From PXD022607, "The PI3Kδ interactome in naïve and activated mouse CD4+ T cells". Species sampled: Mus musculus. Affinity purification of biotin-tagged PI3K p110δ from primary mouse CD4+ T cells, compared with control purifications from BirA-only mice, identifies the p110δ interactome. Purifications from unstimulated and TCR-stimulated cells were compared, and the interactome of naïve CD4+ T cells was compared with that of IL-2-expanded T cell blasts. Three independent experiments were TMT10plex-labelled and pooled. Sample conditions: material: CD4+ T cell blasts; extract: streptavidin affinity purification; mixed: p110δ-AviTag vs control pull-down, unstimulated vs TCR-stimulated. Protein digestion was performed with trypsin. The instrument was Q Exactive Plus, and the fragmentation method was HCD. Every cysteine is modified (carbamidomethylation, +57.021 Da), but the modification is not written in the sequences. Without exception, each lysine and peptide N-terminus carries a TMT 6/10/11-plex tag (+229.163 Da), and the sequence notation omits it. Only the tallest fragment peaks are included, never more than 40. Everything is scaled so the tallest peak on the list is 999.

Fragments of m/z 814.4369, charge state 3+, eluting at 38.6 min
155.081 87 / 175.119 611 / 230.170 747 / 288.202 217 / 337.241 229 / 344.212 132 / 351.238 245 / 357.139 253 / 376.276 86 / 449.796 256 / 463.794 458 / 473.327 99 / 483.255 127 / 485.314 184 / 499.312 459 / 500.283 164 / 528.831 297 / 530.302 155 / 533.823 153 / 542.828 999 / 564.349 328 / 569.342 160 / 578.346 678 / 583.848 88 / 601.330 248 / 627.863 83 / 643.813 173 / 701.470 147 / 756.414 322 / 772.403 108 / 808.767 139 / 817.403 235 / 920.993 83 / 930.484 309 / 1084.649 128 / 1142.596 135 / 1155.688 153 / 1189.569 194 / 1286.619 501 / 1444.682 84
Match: NKPQASAPGSDLSETPVER (confidence 99%)
PTMs: only the fixed ones
Chemical formula: C98[13C]8H175N27[15N]2O36
Explained intensity: 78%
Cleavages seen: 12 of 18
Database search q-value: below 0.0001
Protein: PIN2/TERF1-interacting telomerase inhibitor 1 (Pinx1, Q9CZX5)
Precursor neutral mass: 2440.289 Da
Order not fixed by the main ion series: P3-Q4, G9-D11, S13-E14, P16-E18
Ion assignments:
175.119	y_1
500.283	y_4
601.330	y_5
817.403	y_7
930.484	y_8
1189.569	y_11
1286.619	y_12
643.813	y_12^2
1444.682	y_14
344.212	b_1
701.470	b_2
351.238	b_2^2
463.794	b_4^2
499.312	b_5^2
1084.649	b_6
542.828	b_6^2
1155.688	b_7
578.346	b_7^2
756.414	b_11^2
920.993	b_14^2
483.255	y_4-NH3
533.823	b_6-H2O^2
569.342	b_7-H2O^2
808.767	p-NH3^3
155.081	internal-PG
357.139	internal-PGSD
230.170	whole tag